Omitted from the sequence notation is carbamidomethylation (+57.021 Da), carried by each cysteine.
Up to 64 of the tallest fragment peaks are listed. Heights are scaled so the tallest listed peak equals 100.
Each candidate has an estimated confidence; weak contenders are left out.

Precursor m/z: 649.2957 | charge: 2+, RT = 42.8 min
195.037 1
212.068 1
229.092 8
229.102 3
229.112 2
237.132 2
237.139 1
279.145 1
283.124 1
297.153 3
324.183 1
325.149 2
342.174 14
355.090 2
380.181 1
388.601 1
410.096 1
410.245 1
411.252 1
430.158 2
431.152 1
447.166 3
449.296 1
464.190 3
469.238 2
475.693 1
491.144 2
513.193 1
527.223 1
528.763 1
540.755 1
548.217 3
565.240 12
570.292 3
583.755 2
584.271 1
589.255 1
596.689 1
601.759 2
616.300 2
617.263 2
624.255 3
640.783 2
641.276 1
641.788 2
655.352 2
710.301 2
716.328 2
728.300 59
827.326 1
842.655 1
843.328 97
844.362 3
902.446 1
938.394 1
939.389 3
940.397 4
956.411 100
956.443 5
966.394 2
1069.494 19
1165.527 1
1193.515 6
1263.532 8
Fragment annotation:
* 464.190 = y3 +CER
* 565.240 = y4 +T
* 728.300 = y5 +Y
* 843.328 = y6 +D
* 956.411 = y7 +L
* 1069.494 = y8 +I
* 229.092 = b2 +NN
* 342.174 = b3 +I
* 570.292 = b5 +LD
* 447.166 = y3-NH3
* 548.217 = y4-NH3
* 938.394 = y7-H2O
* 939.389 = y7-NH3
* 1165.527 = y9-H2O
* 583.755 = y9-NH3(2+)
* 212.068 = b2-NH3
* 325.149 = b3-NH3
* 716.328 = b6-NH3
* 640.783 = parent-NH3(2+)
Top candidate: NNILDYTCER, confident, 99%
Theoretical neutral mass: 1296.5769 Da; Precursor mass error: -0.0 ppm; Intensity explained: 79%; Backbone bonds with an ion: 6 of 9; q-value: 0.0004; Observed mass: 1296.577 Da

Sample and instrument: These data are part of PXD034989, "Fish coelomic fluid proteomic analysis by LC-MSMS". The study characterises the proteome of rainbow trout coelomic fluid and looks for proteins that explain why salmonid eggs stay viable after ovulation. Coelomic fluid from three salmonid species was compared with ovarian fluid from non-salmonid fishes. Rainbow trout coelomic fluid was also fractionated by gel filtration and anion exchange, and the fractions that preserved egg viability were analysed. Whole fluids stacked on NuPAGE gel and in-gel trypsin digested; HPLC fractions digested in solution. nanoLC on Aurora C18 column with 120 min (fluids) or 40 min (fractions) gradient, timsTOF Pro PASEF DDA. Protein cleavage by trypsin. The experiment used timsTOF Pro as its mass spectrometer.